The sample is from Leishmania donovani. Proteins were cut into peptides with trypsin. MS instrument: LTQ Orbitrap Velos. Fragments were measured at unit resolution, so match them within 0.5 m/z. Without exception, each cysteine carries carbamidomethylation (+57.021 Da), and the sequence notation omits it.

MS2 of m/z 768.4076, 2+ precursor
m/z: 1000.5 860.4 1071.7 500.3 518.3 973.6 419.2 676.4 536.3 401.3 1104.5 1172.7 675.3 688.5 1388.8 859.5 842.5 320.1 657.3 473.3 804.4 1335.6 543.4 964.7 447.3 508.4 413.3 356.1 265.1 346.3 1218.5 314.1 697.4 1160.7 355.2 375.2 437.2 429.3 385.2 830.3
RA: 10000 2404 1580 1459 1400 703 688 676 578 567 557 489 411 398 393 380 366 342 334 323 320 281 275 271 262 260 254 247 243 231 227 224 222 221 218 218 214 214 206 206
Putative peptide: VTYTAPVQGEITEK
Match confidence: 0.90
Elemental formula: C68H110N16O24
Error: +8.3 ppm
Species: Leishmania donovani
Peak assignments: 676.4 (y_6), 804.4 (y_7), 1000.5 (y_9), 1071.7 (y_10), 1172.7 (y_11), 1335.6 (y_12), 536.3 (b_5), 860.4 (b_8), 473.3 (y_4-17), 346.3 (b_3-18), 447.3 (b_4-18), 518.3 (b_5-18), 842.5 (b_8-18), 437.2 (a_4), 508.4 (a_5)